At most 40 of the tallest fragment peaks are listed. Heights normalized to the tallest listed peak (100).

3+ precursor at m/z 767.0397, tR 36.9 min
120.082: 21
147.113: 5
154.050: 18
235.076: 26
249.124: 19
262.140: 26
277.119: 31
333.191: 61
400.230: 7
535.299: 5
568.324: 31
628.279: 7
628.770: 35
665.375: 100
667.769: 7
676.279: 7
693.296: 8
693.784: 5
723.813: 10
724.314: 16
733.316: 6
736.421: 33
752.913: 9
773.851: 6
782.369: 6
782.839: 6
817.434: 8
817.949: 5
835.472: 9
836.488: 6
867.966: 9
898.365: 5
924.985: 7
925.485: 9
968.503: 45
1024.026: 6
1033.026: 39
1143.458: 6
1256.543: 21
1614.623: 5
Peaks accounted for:
235.076,b2+
333.191,y7++
400.230,y4+
568.324,y6+
665.375,y7+
667.769,b12-NH3++
676.279,b12++
723.813,b13-H2O++
724.314,b13-NH3++
736.421,y8+
752.913,y15++
773.851,b14-NH3++
817.434,y16++
835.472,y9+
867.966,y17++
924.985,y18++
925.485,y18++ isotope
968.503,y19++
1024.026,y20-H2O++
1033.026,y20++
Suggested sequence: SM[Oxidation]ESNTESRPESLVAPPAPAGR (prob. 0.99)
Modified residues: oxidation on M2
Chemical formula: C94H155N29O36S
Bond coverage: 12 of 21
Species: Homo sapiens
Order not shown by the fragments: S1-M2, S8-S12, P17-A18, P19-R22

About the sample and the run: The biological material was derived from Homo sapiens. MS/MS fragmentation: HCD.